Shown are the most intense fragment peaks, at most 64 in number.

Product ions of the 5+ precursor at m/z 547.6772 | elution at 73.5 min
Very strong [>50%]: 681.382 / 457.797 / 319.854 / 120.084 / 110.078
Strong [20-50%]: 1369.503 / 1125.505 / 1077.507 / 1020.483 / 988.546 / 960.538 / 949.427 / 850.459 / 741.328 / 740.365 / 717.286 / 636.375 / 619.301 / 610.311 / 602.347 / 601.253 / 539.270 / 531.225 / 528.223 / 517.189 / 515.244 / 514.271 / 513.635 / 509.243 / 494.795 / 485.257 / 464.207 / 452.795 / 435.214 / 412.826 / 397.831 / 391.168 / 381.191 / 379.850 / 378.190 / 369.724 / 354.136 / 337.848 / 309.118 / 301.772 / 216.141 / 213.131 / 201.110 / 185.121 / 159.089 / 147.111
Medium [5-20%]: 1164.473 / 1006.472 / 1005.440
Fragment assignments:
| m/z | ion |
|---|---|
| 120.084 | F immonium |
| 147.111 | y1 |
| 435.214 | b7^2 |
| 539.270 | b9^2 |
| 636.375 | y5 |
| 1006.472 | b8 |
| 1077.507 | b9 |
Interpretation: KDIHPDYHAVVFQDAGTGFQFLTK
Match confidence: 0.60
Measured neutral mass: 2733.350 Da

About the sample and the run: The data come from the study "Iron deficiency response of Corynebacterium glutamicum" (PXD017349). The sample was sourced from Corynebacterium glutamicum ATCC 13032. Conditions of this sample: strain: ATCC 13032; genotype: wild type; material: cells; medium: glucose minimal medium; time: late exponential phase; treatment: regular iron; dose: 36 µM iron. The protease used was trypsin. Analysis was carried out on TripleTOF 6600.